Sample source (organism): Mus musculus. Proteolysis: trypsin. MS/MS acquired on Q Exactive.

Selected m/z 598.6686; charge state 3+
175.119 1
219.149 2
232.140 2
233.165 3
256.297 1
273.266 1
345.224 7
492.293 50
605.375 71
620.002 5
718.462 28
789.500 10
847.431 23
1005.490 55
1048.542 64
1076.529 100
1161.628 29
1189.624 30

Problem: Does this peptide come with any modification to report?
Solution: No, none to report.

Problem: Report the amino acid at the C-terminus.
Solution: R, arginine.

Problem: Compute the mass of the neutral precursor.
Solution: Taking the proton mass 1.00728 off the m/z and then multiplying by 3 gives 1792.984 Da.

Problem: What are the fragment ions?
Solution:
y1	175.119
a2	219.149
y2	232.140
y3	345.224
y4	492.293
y5	605.375
y6	718.462
y7	789.500
b7	847.431
b9	1005.490
a10	1048.542
b10	1076.529
a11	1161.628
b11	1189.624

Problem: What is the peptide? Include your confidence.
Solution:
  FVLRDTDTGALLFIGR	secure, 99%

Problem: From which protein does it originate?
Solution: Pigment epithelium-derived factor (Serpinf1, P97298), residues 395 to 410.

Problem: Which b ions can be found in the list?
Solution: b7, b9, b10 and b11.

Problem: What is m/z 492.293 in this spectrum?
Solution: It is y4 at m/z 492.293: the last 4 residues (FIGR), charge 1+.